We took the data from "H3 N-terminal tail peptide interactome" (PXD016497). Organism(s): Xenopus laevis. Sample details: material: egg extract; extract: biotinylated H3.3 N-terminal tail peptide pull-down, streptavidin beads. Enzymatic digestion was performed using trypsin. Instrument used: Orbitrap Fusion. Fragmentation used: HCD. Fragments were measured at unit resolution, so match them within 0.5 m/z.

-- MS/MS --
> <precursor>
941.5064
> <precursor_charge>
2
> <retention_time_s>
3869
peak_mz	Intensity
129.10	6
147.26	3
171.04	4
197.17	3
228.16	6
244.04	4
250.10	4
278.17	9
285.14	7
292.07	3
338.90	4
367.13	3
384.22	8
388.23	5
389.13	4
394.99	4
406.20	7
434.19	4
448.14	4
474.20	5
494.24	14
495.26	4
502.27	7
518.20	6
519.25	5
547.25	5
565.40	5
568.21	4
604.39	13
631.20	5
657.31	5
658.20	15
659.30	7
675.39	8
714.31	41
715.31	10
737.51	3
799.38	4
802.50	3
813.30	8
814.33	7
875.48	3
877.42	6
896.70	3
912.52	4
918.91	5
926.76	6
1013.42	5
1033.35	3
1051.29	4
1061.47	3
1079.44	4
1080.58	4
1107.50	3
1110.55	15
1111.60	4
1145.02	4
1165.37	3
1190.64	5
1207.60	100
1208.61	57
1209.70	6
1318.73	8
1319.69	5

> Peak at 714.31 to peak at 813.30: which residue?
The gap comes to 98.99. The residue that fits is valine (V), residue mass 99.07.

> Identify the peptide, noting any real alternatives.
1) VGINYQPPTVVPNGDLAK, probability 0.99

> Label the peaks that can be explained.
714.31: y7+
813.30: y8+
912.52: y9+
1013.42: y10+
1110.55: y11+
1207.60: y12+
604.39: y12++
384.22: b4+
547.25: b5+
675.39: b6+
1190.64: y12-NH3+
1318.73: y13-NH3+
367.13: b4-NH3+
657.31: b6-H2O+
658.20: b6-NH3+
659.30: b6-NH3+ iso1
715.31: y7+ iso1
1111.60: y11+ iso1
1208.61: y12+ iso1
1319.69: y13-NH3+ iso1